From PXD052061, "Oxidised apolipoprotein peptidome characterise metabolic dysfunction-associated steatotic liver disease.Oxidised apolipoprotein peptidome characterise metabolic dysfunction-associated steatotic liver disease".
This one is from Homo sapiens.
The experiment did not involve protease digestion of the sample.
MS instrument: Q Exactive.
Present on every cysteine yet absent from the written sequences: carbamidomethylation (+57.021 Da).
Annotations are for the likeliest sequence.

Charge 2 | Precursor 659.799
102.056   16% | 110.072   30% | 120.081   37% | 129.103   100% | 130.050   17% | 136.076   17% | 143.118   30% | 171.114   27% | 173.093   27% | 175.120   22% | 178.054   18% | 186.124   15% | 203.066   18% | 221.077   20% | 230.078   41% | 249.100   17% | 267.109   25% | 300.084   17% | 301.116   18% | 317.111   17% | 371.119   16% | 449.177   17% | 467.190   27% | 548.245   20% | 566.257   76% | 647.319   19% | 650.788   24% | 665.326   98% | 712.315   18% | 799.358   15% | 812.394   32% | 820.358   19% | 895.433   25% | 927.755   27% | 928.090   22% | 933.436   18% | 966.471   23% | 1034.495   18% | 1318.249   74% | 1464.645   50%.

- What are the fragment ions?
  a1 = 102.056, immonium H = 110.072, immonium F = 120.081, TA internal = 173.093, y2-H2O = 203.066, y2 = 221.077, ND internal = 230.078, b2-H2O = 249.100, b2 = 267.109, AND internal = 301.116, y3-H2O = 317.111, b4-H2O = 449.177, b4 = 467.190, b5-H2O = 548.245, b5 = 566.257, b6-H2O = 647.319, parent-H2O²⁺ = 650.788, b6 = 665.326, b7 = 812.394, b8-H2O = 895.433, b9-H2O = 966.471

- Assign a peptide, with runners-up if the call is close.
  EHAEVVFTANDS
Match confidence: confident, 99%

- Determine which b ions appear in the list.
  b2, b4, b5, b6 and b7.

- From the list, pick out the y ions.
  y2.